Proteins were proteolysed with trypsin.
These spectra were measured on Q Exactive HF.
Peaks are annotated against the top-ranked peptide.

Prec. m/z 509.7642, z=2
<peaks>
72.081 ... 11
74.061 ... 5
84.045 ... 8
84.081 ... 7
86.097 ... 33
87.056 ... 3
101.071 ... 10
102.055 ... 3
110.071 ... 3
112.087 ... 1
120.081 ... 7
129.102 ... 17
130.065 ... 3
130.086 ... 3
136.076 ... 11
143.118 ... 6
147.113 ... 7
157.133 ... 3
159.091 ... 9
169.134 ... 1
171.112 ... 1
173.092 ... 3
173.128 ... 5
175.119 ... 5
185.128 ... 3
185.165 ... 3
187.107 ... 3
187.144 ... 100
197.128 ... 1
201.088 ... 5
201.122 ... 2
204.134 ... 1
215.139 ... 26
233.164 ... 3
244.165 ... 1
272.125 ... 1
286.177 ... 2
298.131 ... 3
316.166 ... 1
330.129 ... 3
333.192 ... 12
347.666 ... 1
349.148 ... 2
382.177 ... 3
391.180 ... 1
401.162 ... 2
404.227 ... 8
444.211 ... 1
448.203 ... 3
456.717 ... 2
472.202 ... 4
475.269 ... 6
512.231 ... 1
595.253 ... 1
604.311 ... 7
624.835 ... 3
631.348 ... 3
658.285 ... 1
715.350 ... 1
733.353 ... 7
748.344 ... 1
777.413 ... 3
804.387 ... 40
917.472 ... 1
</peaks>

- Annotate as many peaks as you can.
  187.14 a2+, 804.39 y7+, 86.10 immonium L/I, 215.14 b2+, 129.10 y1-H2O+, 333.19 y2+, 159.09 immonium W, 404.23 y3+, 84.05 immonium E-H2O, 733.35 y6+, 147.11 y1+, 604.31 y5+, 84.08 immonium K-NH3, 475.27 y4+, 74.06 a1+, 201.09 internal AE, 330.13 internal AEE, 102.06 immonium E, 157.13 internal LA-CO, 185.13 internal LA, 130.09 y1-NH3+, 173.09 internal AE-CO, 286.18 b3+, 316.17 y2-NH3+, 272.13 internal EAA, 917.47 y8+, 197.13 b2-H2O+, 715.35 y6-H2O+

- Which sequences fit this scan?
  - TLAEEAAWK, probability 99%